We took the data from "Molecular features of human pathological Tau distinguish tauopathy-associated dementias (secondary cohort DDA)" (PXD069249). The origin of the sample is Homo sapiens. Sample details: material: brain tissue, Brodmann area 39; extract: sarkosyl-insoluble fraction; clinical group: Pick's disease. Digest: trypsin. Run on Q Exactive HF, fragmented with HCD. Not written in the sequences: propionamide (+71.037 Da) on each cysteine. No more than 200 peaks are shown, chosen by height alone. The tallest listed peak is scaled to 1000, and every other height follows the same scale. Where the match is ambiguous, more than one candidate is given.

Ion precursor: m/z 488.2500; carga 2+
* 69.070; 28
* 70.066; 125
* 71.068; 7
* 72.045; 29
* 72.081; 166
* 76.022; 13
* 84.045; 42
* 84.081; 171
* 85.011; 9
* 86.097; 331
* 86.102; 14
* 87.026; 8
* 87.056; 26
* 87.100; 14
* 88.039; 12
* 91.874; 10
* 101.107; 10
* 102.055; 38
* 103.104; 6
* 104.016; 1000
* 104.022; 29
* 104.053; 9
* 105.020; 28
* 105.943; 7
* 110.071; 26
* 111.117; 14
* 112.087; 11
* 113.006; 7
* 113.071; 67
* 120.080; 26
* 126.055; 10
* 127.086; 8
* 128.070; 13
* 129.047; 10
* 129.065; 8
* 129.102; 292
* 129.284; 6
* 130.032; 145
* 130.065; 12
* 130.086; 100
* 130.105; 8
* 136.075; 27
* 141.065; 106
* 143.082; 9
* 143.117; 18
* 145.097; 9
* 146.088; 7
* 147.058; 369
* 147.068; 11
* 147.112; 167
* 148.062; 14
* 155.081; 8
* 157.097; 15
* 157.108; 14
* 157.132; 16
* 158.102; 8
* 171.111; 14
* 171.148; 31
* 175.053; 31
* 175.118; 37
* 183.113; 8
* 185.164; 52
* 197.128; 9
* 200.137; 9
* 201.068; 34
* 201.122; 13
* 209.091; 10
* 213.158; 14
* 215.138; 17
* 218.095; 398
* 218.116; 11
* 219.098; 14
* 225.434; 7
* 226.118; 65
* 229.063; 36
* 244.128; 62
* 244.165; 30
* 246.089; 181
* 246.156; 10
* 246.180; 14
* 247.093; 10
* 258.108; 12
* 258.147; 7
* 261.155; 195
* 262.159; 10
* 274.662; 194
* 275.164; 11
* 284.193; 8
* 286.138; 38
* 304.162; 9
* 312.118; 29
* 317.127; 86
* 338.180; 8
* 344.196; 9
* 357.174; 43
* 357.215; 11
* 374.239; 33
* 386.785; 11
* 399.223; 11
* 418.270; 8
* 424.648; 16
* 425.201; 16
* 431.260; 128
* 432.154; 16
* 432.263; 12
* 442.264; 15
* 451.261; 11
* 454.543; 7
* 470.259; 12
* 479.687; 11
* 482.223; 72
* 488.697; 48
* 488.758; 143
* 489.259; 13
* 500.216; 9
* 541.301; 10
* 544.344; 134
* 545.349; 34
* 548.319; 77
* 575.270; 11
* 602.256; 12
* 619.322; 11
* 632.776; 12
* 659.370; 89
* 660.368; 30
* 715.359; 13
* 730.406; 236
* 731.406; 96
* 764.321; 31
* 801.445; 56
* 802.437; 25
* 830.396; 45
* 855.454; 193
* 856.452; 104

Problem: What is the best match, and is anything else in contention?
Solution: CAADLGLNK 99%

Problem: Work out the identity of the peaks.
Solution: 147.112: y1, 261.155: y2, 374.239: y3, 431.260: y4, 544.344: y5, 659.370: y6, 730.406: y7, 801.445: y8, 246.089: b2, 317.127: b3, 432.154: b4, 602.256: b6, 129.102: y1-H2O, 130.086: y1-NH3, 244.128: y2-NH3, 357.215: y3-NH3, 147.058: a1, 218.095: a2, 143.082: AA internal, 143.117: LG-CO internal, 171.111: LG internal, 258.108: AAD internal, 286.138: DLG internal, 357.174: ADLG internal, 399.223: DLGL internal, 84.081: imm. K-NH3, 86.097: imm. L/I, 87.056: imm. N, 88.039: imm. D, 101.107: imm. K, 148.062: a1 iso1, 219.098: a2 iso1, 247.093: b2 iso1, 262.159: y2 iso1, 432.263: y4 iso1, 545.349: y5 iso1, 660.368: y6 iso1, 731.406: y7 iso1

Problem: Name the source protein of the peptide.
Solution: Adenosine 5'-monophosphoramidase HINT1 (HINT1, P49773), residues 84 to 92.

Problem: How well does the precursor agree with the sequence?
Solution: The error is -0.1 ppm relative to the theoretical m/z of 488.2500.

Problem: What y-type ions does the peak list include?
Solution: y1, y2, y3, y4, y5, y6, y7 and y8.